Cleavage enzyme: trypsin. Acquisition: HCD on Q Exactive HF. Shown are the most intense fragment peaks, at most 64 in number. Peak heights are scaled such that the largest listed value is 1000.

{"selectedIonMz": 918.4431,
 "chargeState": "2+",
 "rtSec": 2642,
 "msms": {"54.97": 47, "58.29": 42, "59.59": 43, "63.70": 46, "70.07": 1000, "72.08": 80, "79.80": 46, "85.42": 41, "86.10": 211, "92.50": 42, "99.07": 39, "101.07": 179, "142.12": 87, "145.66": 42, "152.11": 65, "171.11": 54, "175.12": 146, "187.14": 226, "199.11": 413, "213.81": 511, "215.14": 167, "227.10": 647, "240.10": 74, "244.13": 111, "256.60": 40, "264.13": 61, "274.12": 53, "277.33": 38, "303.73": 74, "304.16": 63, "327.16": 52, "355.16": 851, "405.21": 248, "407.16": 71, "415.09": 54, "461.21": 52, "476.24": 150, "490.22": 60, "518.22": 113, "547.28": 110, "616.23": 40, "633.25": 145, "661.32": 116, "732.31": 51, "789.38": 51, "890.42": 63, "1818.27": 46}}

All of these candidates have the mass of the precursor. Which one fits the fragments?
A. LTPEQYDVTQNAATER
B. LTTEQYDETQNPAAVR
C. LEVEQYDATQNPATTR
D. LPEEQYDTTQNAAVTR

Which one? A, LTPEQYDVTQNAATER. The matched b and y ions number 9 for A, 2 for B, 1 for C and 1 for D.

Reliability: high, 99%
Peak annotations:
175.12: y1
304.16: y2
405.21: y3
476.24: y4
547.28: y5
661.32: y6
789.38: y7
890.42: y8
215.14: b2
187.14: a2
244.13: internal AAT
355.16: internal PEQ
407.16: internal QYD
518.22: internal PEQY
633.25: internal PEQYD
70.07: imm. P
72.08: imm. V
86.10: imm. L/I
101.07: imm. Q